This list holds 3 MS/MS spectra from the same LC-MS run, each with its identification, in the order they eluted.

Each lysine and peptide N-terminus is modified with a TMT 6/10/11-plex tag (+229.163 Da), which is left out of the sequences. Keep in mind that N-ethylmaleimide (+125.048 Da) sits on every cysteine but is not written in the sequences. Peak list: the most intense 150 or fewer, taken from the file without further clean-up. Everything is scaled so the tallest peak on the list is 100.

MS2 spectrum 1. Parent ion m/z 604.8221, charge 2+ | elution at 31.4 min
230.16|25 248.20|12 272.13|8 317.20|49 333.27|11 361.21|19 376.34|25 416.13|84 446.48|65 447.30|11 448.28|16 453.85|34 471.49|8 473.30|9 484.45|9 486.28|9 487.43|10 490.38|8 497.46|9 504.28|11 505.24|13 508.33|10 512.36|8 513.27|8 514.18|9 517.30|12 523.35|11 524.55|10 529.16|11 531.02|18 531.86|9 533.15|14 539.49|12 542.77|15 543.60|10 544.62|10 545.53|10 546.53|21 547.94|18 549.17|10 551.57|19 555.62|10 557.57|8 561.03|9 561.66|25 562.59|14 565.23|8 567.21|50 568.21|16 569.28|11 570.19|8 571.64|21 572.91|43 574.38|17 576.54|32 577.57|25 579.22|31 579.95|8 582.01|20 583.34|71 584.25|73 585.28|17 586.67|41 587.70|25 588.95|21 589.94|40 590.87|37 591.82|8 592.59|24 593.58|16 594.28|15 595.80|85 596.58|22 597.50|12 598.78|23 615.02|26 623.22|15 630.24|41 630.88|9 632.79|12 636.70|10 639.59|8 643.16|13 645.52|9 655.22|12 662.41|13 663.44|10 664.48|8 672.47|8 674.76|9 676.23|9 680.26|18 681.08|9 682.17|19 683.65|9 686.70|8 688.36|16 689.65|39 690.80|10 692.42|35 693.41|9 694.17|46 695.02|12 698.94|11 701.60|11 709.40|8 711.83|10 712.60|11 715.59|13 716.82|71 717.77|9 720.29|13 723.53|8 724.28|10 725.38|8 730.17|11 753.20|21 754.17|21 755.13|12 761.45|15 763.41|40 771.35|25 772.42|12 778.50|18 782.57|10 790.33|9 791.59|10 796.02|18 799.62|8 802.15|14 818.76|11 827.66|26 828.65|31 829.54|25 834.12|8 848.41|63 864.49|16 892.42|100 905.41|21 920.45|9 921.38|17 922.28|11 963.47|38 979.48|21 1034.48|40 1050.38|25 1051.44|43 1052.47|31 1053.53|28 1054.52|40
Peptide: MSMLAEAAR
Probability correct: 99%
Precursor mass error: +3.3 ppm
Explained intensity: 20%
Taxon: Mus musculus
Peak labels: b6+ at 892.42; prec-H2O++ at 595.80; y8+ at 848.41; y3+ at 317.20; y6+ at 630.24; b5+ at 763.41; b8+ at 1034.48; b7+ at 963.47; b4+ at 692.42; b3+ at 579.22; b1+ at 361.21; b2+ at 448.28; y7+ at 761.45; y5+ at 517.30; a1+ at 333.27; b4+ isotope at 693.41

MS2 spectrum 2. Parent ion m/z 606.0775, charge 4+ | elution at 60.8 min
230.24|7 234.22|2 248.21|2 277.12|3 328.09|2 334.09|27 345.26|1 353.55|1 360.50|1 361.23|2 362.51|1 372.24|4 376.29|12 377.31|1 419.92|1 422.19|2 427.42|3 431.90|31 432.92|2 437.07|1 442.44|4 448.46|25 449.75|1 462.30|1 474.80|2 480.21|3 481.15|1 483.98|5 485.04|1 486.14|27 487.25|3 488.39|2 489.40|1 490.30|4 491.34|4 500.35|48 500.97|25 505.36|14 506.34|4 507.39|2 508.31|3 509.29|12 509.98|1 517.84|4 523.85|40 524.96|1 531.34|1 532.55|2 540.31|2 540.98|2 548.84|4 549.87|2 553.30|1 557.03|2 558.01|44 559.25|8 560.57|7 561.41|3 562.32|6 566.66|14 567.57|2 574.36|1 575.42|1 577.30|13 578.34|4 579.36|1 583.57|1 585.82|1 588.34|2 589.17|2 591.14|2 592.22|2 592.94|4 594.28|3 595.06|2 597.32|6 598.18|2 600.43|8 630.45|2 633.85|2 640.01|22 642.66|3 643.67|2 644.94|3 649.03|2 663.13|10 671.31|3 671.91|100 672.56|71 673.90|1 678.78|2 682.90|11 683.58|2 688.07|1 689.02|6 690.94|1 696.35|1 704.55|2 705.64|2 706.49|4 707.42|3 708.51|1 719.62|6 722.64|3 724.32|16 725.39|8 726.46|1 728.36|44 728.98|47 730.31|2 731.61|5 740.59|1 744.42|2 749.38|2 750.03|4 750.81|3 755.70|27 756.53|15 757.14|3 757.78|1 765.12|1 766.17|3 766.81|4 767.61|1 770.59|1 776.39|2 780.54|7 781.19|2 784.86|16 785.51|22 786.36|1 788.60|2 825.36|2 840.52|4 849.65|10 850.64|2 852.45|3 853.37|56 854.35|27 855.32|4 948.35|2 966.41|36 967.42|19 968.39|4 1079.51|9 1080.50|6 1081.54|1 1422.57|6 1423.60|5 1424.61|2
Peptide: MESFELLCDHKEK
Probability correct: 99%
Precursor mass error: +5.0 ppm
Explained intensity: 54%
Taxon: Mus musculus
Peak labels: y6++ at 671.91; b5+ at 853.37; y4++ at 500.35; y5++ at 558.01; y7++ at 728.36; y8+++ at 523.85; b6+ or y11++ at 966.41; y3++ at 431.90; y7+++ at 486.14; b5+ isotope at 854.35; y6+++ at 448.46; b11+++ at 640.01; y8++ at 784.86; b4+ at 724.32; y2+ at 505.36; y9+++ at 566.66; b3+ at 577.30; y1+ at 376.29; b12+++ at 682.90; y9++ at 849.65; b7+ at 1079.51; b4+ isotope at 725.39; b9+ at 1422.57; b7+ isotope at 1080.50; b9+ isotope at 1423.60; b3+ isotope at 578.34; b2+ at 490.30; y2+ isotope at 506.34; y1+ isotope at 377.31

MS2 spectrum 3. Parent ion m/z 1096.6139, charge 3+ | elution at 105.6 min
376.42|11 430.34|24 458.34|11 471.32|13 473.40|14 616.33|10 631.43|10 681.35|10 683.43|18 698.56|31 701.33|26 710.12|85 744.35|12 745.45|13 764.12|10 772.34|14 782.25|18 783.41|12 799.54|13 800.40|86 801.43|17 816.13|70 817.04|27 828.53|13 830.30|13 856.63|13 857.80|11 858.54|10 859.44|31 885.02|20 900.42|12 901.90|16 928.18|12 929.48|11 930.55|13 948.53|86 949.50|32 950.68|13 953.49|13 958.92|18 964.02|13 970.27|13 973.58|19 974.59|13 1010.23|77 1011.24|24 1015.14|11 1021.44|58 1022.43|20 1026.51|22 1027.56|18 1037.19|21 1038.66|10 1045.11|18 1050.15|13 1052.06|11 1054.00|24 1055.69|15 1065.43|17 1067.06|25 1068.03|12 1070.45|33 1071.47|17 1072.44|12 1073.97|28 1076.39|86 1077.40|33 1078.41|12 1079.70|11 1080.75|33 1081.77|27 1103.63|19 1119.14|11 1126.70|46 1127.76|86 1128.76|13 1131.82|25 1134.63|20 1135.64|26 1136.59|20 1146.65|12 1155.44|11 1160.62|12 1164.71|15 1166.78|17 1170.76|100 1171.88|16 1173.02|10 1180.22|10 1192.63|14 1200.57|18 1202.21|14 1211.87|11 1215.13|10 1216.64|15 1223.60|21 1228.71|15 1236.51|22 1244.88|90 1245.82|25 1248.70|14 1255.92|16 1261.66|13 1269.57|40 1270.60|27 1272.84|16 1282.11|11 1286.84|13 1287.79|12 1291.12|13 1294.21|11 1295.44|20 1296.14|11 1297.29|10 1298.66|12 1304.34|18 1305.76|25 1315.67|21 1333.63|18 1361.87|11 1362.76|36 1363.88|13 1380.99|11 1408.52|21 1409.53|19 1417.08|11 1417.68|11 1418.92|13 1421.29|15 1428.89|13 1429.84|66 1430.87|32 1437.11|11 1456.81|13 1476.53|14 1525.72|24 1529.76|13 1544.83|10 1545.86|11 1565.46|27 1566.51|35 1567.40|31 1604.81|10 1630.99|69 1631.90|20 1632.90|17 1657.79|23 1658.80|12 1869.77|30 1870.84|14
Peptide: AEPSSVPEAGDFQLPDIKPFTNIK
Probability correct: 90%
Precursor mass error: +4.3 ppm
Explained intensity: 32%
Taxon: Mus musculus
Peak labels: b18++ at 1170.76; y18++ at 1244.88; y6+ at 948.53; b6+ at 800.40; y8++ at 710.12; y13++ at 1010.23; y10++ at 816.13; y10+ at 1630.99; y22++ at 1429.84; b11+ at 1269.57; y6+ isotope at 949.50; b11+ isotope at 1270.60; b5+ at 701.33; y7+ at 1305.76; y16++ at 1131.82; b14+ at 1657.79; b8+ at 1026.51; y10+ isotope at 1631.90; b6+ isotope at 801.43; y6-H2O+ at 930.55; y8+ at 1418.92; y2-H2O+ at 471.32; b23++ at 1456.81; b14+ isotope at 1658.80; y19++ at 1294.21

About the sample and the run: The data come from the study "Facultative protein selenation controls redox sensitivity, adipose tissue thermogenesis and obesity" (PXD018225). The sample is from Mus musculus. The digest was prepared with trypsin. Mass spectrometer: LTQ Orbitrap Velos. Fragmentation method: CID. The fragment scans are low resolution (about ±0.5 m/z).